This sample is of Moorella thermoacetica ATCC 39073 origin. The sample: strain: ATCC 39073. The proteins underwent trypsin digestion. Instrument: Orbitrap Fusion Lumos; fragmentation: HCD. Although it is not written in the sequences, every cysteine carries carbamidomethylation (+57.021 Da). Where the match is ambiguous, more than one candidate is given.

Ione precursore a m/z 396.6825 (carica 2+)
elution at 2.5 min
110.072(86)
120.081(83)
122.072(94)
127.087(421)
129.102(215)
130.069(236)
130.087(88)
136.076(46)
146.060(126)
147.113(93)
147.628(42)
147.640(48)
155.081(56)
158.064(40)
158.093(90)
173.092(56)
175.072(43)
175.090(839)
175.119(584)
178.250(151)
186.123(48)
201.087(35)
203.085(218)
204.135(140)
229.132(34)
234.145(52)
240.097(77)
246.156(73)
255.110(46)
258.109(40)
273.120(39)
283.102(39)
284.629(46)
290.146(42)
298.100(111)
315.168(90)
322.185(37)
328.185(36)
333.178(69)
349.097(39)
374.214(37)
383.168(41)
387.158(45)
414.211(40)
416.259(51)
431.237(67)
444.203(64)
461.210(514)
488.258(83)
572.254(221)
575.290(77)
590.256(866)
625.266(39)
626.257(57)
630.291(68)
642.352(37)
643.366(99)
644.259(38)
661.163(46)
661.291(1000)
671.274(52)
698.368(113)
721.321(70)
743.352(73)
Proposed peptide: AMEQEGK (98%)
Modified residues: none; Molecular formula: C31H53N9O13S; Calculated mass: 791.3484 Da; Explained intensity: 22%; Bonds covered: 5 of 6
Identified fragments: 147.113: y1; 204.135: y2; 333.178: y3; 721.321: y6; 203.085: b2; 129.102: y1-18; 130.087: y1-17; 186.123: y2-18; 315.168: y3-18; 175.090: a2